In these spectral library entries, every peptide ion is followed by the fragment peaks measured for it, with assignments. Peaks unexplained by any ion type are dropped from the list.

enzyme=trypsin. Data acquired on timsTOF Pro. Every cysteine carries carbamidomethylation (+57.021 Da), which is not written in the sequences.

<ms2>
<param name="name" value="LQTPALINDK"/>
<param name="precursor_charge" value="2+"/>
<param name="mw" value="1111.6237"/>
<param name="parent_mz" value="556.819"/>
<Mz>225.1248 262.1396 282.1824 376.1851 383.2270 395.2657 489.2670 602.3478 673.3865 770.4415 871.4846 982.5216</Mz>
<y>0.125 0.120 0.275 0.148 0.105 0.166 0.312 0.313 0.640 1.000 0.369 0.292</y>
<ann>"b2-NH3" "y2" "int. PAL" "y3" "int. TPAL" "int. PALI" "y4" "y5" "y6" "y7" "y8" "y9-NH3"</ann>
</ms2>
Confidence: confident

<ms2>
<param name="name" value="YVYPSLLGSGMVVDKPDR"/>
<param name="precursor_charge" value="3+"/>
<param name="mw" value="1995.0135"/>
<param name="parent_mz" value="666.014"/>
<Mz>280.1664 298.1741 387.2022 480.2493 497.2799 515.2924 552.2783 580.7822 630.3140 729.3901 737.3930 737.8945 785.9215 828.4570 959.4927 960.4991 1103.5515 1143.5608 1160.5784 1273.6631</Mz>
<y>0.141 0.265 0.254 0.118 0.140 0.562 0.123 0.259 0.389 1.000 0.264 0.267 0.327 0.281 0.125 0.149 0.269 0.128 0.375 0.591</y>
<ann>"int. PSL-H2O" "int. PSL" "y3" "y8^2" "y4-H2O" "y4" "y10^2" "y11^2" "y5" "y6" "y14^2" "y14^2 M+1" "y15^2" "y7" "y8" "y8 M+1" "y10" "y11-NH3" "y11" "y12"</ann>
</ms2>
Confidence: confident

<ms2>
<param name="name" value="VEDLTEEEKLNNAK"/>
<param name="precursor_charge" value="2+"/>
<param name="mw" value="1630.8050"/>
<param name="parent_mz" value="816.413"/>
<Mz>344.1461 457.2304 459.2122 540.2643 559.3202 644.8419 687.3231 687.4139 799.4277 945.4983 1074.5458 1175.5914 1300.6281 1385.6833 1386.6816 1403.7078 1514.7272 1532.7468 1631.8147</Mz>
<y>0.082 0.032 0.021 0.029 0.038 0.047 0.034 0.020 0.022 0.072 0.139 0.113 0.018 0.026 0.040 0.106 0.036 0.066 1.000</y>
<ann>"b3" "b4" "int. EDLT" "b5-H2O" "y5" "y11^2" "b6" "y6" "y7-NH3" "y8" "y9" "y10" "b11" "y12-H2O" "y12-NH3" "y12" "y13-H2O" "y13" "p"</ann>
</ms2>
Confidence: confident